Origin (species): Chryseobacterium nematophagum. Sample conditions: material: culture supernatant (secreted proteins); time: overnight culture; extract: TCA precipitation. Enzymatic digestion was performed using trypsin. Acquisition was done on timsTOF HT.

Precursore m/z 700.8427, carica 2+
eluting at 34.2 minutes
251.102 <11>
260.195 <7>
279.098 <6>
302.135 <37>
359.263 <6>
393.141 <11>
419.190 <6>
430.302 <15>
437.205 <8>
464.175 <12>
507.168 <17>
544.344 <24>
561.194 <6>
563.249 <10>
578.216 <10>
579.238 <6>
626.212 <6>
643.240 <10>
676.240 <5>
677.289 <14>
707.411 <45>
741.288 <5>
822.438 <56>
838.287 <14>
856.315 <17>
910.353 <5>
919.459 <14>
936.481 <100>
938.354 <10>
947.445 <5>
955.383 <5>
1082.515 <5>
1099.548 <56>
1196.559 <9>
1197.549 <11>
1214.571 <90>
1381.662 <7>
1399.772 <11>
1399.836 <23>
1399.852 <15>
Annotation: int DY-CO 251.102 | y2 260.195 | int DY 279.098 | b3 302.135 | y3 359.263 | int DYN 393.141 | y4 430.302 | int DYNA 464.175 | y5 544.344 | b5 579.238 | y6 707.411 | y7 822.438 | y8-NH3 919.459 | y8 936.481 | y9-NH3 1082.515 | y9 1099.548 | y10-H2O 1196.559 | y10-NH3 1197.549 | y10 1214.571
Sequences that fit:
* SVDYNDYNAVIK 0.99
Mods: none | Precursor mass error: +6.3 ppm | Share of listed intensity explained: 71% | Bonds covered: 9 of 11 | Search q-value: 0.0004 | Precursor neutral mass: 1399.671 Da